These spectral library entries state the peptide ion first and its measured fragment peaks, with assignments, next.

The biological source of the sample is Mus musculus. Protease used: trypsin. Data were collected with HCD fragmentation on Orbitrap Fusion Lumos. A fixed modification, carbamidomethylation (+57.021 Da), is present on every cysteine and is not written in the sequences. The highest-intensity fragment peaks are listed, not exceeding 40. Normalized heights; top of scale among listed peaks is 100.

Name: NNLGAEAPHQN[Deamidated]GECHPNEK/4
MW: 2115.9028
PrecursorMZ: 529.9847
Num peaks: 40
171.1130 9 int LG
173.0923 10 int AE-CO
184.0718 24
195.0404 14
200.1395 10
201.0870 11 int AE
212.0668 35 b2-NH3
229.0935 60 b2
235.1193 22 int PH
238.1189 11
258.1088 20 int GAE
280.1299 13
308.1245 11
325.1513 14 b3-NH3
341.1461 10 int PNE
342.1775 15 b3
392.6750 11 y6(2+)
450.8555 15 y11(3+)
483.2067 22 y12(3+)
485.7076 12 y8(2+)
487.2519 73 y4
543.8965 19
573.5803 16 y15(3+)
586.3185 9
587.3251 10
592.5853 24 y16(3+)
598.7390 10 y10-NH3(2+)
675.7792 52 y11(2+)
715.7924 11 y12-NH3(2+)
724.3041 100 y12(2+)
759.8224 29 y13(2+)
784.3410 10 y6
815.3364 30 y14-H2O(2+)
824.3367 26 y14(2+)
859.8574 10 y15(2+)
888.3721 35 y16(2+)
970.4047 20 y8
1085.4265 20 y9
1196.4623 12 y10-NH3
1213.4786 15 y10
Confidence in the match: very high

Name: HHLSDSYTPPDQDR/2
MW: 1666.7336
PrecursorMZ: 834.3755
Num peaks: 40
147.3524 9
175.1187 38 y1
202.1083 14
223.1551 24 int HL-CO
247.1304 19 a2
251.1503 29 int HL
258.0986 61
275.1250 100 b2
370.1992 59 b3-H2O
388.2101 12 b3
401.1776 5 y3-NH3
418.2057 57 y3
453.2079 7 int HLSD
533.2300 6 y4
553.2284 9 int PPDQD
590.2697 7 b5
630.2877 6 y5
667.3034 15
710.3123 21 y6-NH3
727.3381 56 y6
756.8396 6 y13-H2O(2+)
765.8441 18 y13(2+)
785.3901 6
786.3470 6
804.3532 7
816.8549 8
825.8693 9 precursor-NH3(2+)
828.3797 12 y7
923.4041 9 b8-H2O
941.4103 7 b8
991.4523 10 y8
1078.4813 45 y9
1193.5010 15 y10
1236.5154 6
1262.5228 7 y11-H2O
1280.5391 71 y11
1349.6051 7
1375.6144 10 y12-H2O
1393.6206 88 y12
1530.6851 7 y13
Confidence in the match: very high